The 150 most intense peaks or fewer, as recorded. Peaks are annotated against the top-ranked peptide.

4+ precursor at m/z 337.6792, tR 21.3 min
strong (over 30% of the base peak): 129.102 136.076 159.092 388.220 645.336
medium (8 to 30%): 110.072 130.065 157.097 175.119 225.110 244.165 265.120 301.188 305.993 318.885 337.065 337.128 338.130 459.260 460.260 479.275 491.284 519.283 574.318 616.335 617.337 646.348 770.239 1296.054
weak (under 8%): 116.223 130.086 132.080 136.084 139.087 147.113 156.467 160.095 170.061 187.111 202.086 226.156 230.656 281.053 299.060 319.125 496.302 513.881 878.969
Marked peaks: 147.113 (y1+ +K); 244.165 (y2+ +P); 301.188 (y3+ +G); 388.220 (y4+ +S); 459.260 (y5+ +A); 645.336 (y6+ +W); 129.102 (y1-H2O+); 130.086 (y1-NH3+); 226.156 (y2-H2O+); 157.097 (a2+); 479.275 (internal-PGRPA); 616.335 (internal-PGRPAH); 110.072 (immonium H); 159.092 (immonium W); 160.095 (immonium W isotope); 460.260 (y5+ isotope); 617.337 (internal-PGRPAH isotope)
Peptide candidates:
1) SPGRPAHWASGPK (near certain, 99%)
PTMs: none; Monoisotopic mass: 1346.6844 Da; Matched intensity: 58%; Source protein: Protein jagged-2 (JAG2, Q9Y219); Position in protein: 1208-1220; Taxon: Homo sapiens

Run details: Taxonomy: Homo sapiens. Enzyme: trypsin. The fragmentation method was HCD.